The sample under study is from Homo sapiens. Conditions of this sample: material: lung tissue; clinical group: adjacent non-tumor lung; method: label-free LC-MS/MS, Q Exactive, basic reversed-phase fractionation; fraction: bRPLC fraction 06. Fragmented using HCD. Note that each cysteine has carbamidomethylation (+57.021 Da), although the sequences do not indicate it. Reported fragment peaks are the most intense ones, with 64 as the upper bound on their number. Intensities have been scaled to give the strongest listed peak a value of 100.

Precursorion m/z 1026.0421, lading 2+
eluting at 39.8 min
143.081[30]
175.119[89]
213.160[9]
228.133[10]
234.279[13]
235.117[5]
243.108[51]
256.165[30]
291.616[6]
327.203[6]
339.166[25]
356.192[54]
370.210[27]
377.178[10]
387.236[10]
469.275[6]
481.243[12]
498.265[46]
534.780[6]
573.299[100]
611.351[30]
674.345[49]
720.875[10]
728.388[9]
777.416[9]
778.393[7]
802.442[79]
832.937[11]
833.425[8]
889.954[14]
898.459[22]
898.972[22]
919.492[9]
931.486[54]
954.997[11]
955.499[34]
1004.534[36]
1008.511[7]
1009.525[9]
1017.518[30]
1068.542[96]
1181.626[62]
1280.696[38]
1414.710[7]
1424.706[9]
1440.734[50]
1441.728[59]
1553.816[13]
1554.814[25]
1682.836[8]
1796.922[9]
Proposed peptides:
#1 [+43.0058]-VLNQLCVLHEKTPVSDR, secure, 99%
Modifications: carbamylation on the N-terminus
Molecular formula: C87H147N27O28S
Mass error: +3.3 ppm
Explained intensity: 81%
Bond coverage: 14 of 16
Source protein: Albumin (ALB, P02768)
Residues: 480-496
Organism: Homo sapiens
Residues the ladder does not order: P13-V14, S15-D16
Assigned peaks: 143.081 [b1]; 175.119 [y1]; 213.160 [VL internal]; 228.133 [LN internal]; 243.108 [NQ internal]; 256.165 [b2]; 327.203 [KTP internal]; 356.192 [LNQ internal]; 370.210 [b3]; 377.178 [y3]; 469.275 [LNQL internal]; 481.243 [b4-NH3]; 498.265 [b4]; 534.780 [y9 2+]; 573.299 [y5]; 611.351 [b5]; 674.345 [y6]; 720.875 [y12 2+]; 777.416 [y13 2+]; 802.442 [y7]; 832.937 [y14-NH3 2+]; 889.954 [y15-NH3 2+]; 898.459 [y15 2+]; 931.486 [y8]; 954.997 [y16 2+]; 1017.518 [precursor-NH3 2+]; 1068.542 [y9]; 1181.626 [y10]; 1280.696 [y11]; 1440.734 [y12]; 1441.728 [y12 13C]; 1553.816 [y13]